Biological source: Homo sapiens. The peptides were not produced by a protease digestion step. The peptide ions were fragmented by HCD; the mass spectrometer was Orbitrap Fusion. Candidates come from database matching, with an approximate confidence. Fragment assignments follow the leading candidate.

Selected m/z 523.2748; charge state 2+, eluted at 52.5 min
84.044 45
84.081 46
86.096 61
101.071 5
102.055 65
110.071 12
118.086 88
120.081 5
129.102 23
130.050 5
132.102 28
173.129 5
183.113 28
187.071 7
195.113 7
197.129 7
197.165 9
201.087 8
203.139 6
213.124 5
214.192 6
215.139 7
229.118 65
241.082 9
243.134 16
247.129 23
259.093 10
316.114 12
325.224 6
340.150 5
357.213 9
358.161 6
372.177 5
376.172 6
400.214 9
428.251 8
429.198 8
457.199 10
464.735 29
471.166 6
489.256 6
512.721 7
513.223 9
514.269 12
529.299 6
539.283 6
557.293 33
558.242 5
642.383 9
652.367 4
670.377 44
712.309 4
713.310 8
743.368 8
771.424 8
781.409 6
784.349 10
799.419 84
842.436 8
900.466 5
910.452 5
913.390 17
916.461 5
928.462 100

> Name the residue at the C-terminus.
Valine, written V.

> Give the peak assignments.
118.086,y1
247.129,y2
376.172,y3
489.256,y4
357.213,b3
428.251,b4
557.293,b5
670.377,b6
799.419,b7
400.214,b7^2+
928.462,b8
464.735,b8^2+
229.118,y2-H2O
358.161,y3-H2O
539.283,b5-H2O
652.367,b6-H2O
781.409,b7-H2O
910.452,b8-H2O
214.192,a2
529.299,a5
642.383,a6
771.424,a7
900.466,a8
514.269,parent-H2O^2+
187.071,internal DA
201.087,internal AE
215.139,internal EL-CO
241.082,internal EE-H2O
243.134,internal EL
259.093,internal EE
316.114,internal DAE
372.177,internal ELE
429.198,internal IDAE
84.044,imm E-H2O
84.081,imm K-NH3
86.096,imm L/I
102.055,imm E

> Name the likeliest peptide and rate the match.
KIDAELEEV (confidence 0.98)